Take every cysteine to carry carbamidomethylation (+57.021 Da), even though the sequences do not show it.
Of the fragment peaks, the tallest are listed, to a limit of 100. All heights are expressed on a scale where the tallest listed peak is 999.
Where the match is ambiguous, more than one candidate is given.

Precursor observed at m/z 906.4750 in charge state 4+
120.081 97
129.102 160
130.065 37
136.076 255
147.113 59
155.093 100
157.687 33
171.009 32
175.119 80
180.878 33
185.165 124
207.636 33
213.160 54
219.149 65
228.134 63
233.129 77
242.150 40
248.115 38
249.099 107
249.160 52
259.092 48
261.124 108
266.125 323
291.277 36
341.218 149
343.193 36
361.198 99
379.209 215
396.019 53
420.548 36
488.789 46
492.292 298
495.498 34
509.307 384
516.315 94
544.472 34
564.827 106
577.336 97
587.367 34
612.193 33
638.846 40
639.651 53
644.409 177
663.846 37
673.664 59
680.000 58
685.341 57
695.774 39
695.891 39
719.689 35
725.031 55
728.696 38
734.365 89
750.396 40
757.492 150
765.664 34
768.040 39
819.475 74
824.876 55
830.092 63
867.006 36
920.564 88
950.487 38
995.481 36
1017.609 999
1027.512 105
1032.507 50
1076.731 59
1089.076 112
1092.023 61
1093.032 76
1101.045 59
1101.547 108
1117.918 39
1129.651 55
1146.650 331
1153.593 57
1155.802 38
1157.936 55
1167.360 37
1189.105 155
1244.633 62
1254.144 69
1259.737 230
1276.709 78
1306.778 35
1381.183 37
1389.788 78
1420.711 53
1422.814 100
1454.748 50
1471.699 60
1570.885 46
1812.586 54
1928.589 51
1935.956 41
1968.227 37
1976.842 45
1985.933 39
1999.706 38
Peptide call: HQILPKEQWTKYEEENFYLEPYLKEVIR
Confidence: 0.90
Modified residues: none
Calculated monoisotopic mass: 3621.8508 Da
Mass error: +5.6 ppm
Share of listed intensity explained: 59%
Protein: Cytochrome b-c1 complex subunit 7 (UQCRB, P14927)
Neutral mass: 3621.871 Da
Ions assigned: imm. F = 120.081 | imm. Y = 136.076 | y1 = 175.119 | int VI-CO = 185.165 | int VI = 213.160 | int PY-CO = 233.129 | int QI = 242.150 | b2-H2O = 248.115 | b2-NH3 = 249.099 | int EE = 259.092 | int PY = 261.124 | b2 = 266.125 | b3-H2O = 361.198 | b3 = 379.209 | b4 = 492.292 | y8 2+ = 509.307 | y4 = 516.315 | y9-H2O 2+ = 564.827 | y5 = 644.409 | b16 3+ = 685.341 | b17 3+ = 734.365 | y6 = 757.492 | y7 = 920.564 | y8 = 1017.609 | b16 2+ = 1027.512 | b17-H2O 2+ = 1092.023 | b17 2+ = 1101.045 | b17 2+ 13C = 1101.547 | y9 = 1146.650 | b10-NH3 = 1244.633 | y10 = 1259.737 | b11 = 1389.788 | y11 = 1422.814

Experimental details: In terms of species, the sample is from Homo sapiens. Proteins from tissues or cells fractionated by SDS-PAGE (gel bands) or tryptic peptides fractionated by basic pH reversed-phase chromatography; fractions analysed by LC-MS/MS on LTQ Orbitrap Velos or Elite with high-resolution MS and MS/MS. Recorded for this sample: clinical group: histologically normal; time: fetal; material: ovary; extract: basic reversed-phase peptide fractionation; method: basic reversed-phase fractionation, LTQ Orbitrap Elite; fraction: 16. Digestion: trypsin. MS/MS fragmentation: HCD.